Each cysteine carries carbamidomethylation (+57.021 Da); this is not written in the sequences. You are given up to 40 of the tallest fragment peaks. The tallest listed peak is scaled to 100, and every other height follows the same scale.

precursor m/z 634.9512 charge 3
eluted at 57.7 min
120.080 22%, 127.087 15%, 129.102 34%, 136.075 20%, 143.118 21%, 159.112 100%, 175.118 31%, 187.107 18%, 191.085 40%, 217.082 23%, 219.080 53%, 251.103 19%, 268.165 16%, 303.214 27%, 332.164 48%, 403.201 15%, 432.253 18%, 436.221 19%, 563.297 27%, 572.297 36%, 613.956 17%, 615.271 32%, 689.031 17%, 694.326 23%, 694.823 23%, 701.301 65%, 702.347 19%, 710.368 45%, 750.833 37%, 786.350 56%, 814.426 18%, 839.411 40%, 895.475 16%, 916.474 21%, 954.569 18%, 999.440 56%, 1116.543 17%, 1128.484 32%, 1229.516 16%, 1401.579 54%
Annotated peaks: 701.301 is y11^2; 999.440 is y7; 786.350 is y13^2; 1401.579 is y11; 219.080 is b2; 332.164 is b3; 710.368 is y5; 191.085 is a2; 839.411 is y6; 750.833 is y12^2; 615.271 is y9^2; 1128.484 is y8; 175.118 is y1; 303.214 is y2; 563.297 is y4; 217.082 is internal-DT; 120.080 is imm. F; 432.253 is y3; 268.165 is b3-CH4SO; 1229.516 is y9; 403.201 is b4
Putative peptide: M(ox)ALAVGDTECEFMEKR
Match probability: 99%
Mods: oxidation on M1
Intensity explained: 62%
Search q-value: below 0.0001
Measured neutral mass: 1901.832 Da

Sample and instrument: The sample was taken from Toxoplasma gondii ME49. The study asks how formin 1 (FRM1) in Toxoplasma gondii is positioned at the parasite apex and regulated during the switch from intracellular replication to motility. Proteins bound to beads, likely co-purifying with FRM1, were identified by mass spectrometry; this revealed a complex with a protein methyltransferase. Experimental condition: strain: ME49; extract: in-gel tryptic digest. Peptides were generated by digestion with trypsin. Acquired on Orbitrap Eclipse.